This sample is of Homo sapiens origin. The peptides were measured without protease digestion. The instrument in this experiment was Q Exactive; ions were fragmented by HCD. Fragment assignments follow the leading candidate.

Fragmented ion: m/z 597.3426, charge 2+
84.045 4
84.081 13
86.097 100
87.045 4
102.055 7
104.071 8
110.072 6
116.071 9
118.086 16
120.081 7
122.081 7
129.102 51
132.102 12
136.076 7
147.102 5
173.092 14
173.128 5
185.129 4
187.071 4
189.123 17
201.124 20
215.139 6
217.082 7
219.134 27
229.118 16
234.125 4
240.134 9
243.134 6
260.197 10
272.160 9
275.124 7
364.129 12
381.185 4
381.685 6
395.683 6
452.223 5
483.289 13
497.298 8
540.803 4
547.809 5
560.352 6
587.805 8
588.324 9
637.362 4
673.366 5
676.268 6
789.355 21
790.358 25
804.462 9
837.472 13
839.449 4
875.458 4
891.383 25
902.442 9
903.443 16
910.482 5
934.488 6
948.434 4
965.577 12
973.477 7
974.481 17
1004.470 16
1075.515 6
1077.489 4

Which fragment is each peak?
y1 at 132.10, y2 at 260.20, y5 at 637.36, y7 at 837.47, y8^2 at 483.29, y9^2 at 547.81, b2 at 229.12, b8 at 934.49, a2 at 201.12, imm. E-H2O at 84.05, imm. K-NH3 at 84.08, imm. L/I at 86.10, imm. E at 102.06, imm. F at 120.08

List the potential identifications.
#1 VEKSLTFEKL - 0.99

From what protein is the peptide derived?
Serpin B9 (SERPINB9, P50453), residues 242 to 251.

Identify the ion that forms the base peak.
m/z 86.097, ion imm. L/I, the immonium ion of leucine or isoleucine.

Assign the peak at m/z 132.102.
mz=132.102; ion=y1; description=the last residue (L), charge 1+

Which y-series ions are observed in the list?
y1, y2, y5, y7, y8 and y9.